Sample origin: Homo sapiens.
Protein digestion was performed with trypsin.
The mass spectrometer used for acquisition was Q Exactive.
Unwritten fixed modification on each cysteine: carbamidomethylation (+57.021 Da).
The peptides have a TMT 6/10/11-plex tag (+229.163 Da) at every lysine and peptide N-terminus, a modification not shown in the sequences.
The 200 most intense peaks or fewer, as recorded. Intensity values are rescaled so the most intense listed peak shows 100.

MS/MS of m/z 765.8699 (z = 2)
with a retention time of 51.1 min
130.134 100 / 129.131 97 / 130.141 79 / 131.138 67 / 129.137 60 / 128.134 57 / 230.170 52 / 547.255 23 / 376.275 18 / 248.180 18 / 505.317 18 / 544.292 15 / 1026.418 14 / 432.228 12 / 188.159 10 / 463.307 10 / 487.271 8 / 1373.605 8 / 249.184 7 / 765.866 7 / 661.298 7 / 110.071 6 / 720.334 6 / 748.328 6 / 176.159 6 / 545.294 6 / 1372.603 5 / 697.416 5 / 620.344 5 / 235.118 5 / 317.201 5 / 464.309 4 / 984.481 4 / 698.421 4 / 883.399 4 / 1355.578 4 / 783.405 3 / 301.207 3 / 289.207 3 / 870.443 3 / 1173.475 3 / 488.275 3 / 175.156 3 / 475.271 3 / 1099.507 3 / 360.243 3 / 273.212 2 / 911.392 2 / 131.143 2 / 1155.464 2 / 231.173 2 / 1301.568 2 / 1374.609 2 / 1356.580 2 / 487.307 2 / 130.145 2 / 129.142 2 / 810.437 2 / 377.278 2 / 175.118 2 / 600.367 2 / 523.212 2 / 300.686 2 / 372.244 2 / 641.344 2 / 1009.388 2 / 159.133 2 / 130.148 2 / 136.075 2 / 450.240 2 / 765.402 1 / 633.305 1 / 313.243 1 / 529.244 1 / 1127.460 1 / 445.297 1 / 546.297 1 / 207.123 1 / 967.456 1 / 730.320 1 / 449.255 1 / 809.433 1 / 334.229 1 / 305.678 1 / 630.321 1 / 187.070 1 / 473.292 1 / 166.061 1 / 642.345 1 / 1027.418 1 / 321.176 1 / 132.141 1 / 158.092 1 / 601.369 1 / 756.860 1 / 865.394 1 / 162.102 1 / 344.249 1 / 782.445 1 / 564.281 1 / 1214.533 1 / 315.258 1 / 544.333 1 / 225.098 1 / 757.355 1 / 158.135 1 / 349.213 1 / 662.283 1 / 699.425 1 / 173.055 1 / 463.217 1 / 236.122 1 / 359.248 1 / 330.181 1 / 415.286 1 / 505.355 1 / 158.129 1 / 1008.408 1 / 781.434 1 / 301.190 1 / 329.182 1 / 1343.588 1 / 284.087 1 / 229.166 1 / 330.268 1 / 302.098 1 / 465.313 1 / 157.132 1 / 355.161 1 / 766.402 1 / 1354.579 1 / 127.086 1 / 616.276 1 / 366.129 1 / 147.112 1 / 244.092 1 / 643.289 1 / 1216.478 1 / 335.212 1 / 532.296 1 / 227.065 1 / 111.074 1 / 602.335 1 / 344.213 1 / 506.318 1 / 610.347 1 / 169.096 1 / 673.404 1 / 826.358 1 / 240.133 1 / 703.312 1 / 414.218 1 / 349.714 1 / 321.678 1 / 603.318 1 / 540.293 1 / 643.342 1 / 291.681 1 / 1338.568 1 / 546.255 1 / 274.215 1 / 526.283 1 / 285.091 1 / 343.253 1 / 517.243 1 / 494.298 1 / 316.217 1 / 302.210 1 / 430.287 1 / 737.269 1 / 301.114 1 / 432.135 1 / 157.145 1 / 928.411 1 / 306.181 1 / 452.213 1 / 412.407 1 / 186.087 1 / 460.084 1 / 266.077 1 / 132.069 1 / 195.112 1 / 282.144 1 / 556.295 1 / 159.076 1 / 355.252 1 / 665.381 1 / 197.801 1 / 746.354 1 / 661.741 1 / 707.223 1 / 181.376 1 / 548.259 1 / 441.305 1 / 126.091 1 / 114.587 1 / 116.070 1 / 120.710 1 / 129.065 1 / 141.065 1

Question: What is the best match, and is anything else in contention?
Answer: SDDNSYDEK
Chance of being right: 0.99

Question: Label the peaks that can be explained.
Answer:
- 128.13: tag reporter
- 129.13: tag reporter
- 129.14: tag reporter
- 129.14: tag reporter
- 130.13: tag reporter
- 130.14: tag reporter
- 130.15: tag reporter
- 130.15: tag reporter
- 131.14: tag reporter
- 131.14: tag reporter
- 132.14: tag reporter isotope
- 136.08: immonium Y
- 230.17: cleaved tag
- 231.17: cleaved tag isotope
- 289.21: a1
- 317.20: b1
- 359.25: y1-NH3
- 366.13: int(SYD)
- 376.28: y1
- 377.28: y1 isotope
- 414.22: b2-H2O
- 432.14: int(DDNS)
- 432.23: b2
- 487.31: y2-H2O
- 505.32: y2
- 506.32: y2 isotope
- 529.24: b3-H2O
- 547.26: b3
- 548.26: b3 isotope
- 602.34: y3-H2O
- 603.32: y3-NH3
- 620.34: y3
- 633.31: a4
- 643.29: b4-H2O
- 661.30: b4
- 720.33: a5
- 730.32: b5-H2O
- 748.33: b5
- 756.86: p-H2O++
- 757.36: p-H2O++ isotope
- 765.40: y4-H2O
- 765.87: p++
- 766.40: y4-H2O isotope
- 783.41: y4
- 870.44: y5
- 883.40: a6
- 911.39: b6
- 967.46: y6-NH3
- 984.48: y6
- 1008.41: b7-H2O
- 1009.39: b7-NH3
- 1026.42: b7
- 1027.42: b7 isotope
- 1099.51: y7
- 1127.46: a8
- 1155.46: b8
- 1214.53: y8

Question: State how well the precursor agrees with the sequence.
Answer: Theoretical m/z 765.8698; mass error +0.1 ppm.

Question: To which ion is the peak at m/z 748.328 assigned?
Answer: Ion: b5. m/z: 748.328. Corresponds to the first 5 residues (SDDNS), charge 1+.

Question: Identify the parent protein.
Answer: Serine--tRNA ligase, cytoplasmic (SARS1, P49591), residues 258 to 266.

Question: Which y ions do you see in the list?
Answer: y1, y2, y3, y4, y5, y6, y7 and y8.